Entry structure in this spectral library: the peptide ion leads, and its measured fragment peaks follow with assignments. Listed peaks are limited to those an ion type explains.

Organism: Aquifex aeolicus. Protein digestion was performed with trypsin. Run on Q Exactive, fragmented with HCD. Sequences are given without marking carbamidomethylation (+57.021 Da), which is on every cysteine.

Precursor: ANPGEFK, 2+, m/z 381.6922
158.09	148	a2
169.06	406	b2-NH3
186.09	322	b2
284.12	318	internal-PGE
289.15	393	y5++
294.18	263	y2
431.19	238	internal-PGEF
480.25	255	y4
577.30	999	y5
Reliability: fairly confident, 85%

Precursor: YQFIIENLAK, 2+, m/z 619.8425
199.18	31	internal-II-CO
200.14	40	y2-H2O
218.15	102	y2
227.18	31	internal-II
228.13	36	internal-NL
233.16	132	internal-FI-CO
243.13	48	internal-IE
244.09	35	internal-EN
248.14	40	internal-QF-CO
261.16	146	internal-FI
264.13	71	a2
275.10	348	b2-NH3
276.13	32	internal-QF
292.13	999	b2
299.17	30	internal-NLA
331.23	92	y3
339.17	37	internal-IEN-H2O
357.18	199	internal-IEN
374.24	49	internal-FII
389.22	29	internal-QFI
421.19	19	b3-H2O
422.17	30	b3-NH3
428.25	27	y4-NH3
439.20	213	b3
445.28	240	y4
470.26	104	internal-IIEN
503.29	37	internal-FIIE
529.30	103	y9-H2O++
552.28	21	b4
556.30	44	y5-H2O
557.30	33	y5-NH3
574.32	295	y5
670.38	38	y6-NH3
687.40	522	y6
800.49	421	y7
929.54	19	y8-H2O
947.56	968	y8
1058.59	126	y9-NH3
1059.59	129	y9-NH3 13C
1075.62	28	y9
1076.61	29	y9 13C
Reliability: confident, 99%

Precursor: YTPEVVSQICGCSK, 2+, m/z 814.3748
199.11	445	internal-TP
227.10	781	internal-PE
237.12	460	a2
265.12	166	b2
326.17	804	internal-PEV
425.24	269	internal-PEVV
451.20	394	y4
611.23	609	y5
682.32	999	y12++
724.31	312	y6
852.38	273	y7
939.40	997	y8
1038.48	763	y9
1137.55	452	y10
1266.57	230	y11
1363.64	240	y12
1364.65	349	y12 13C
Reliability: confident, 99%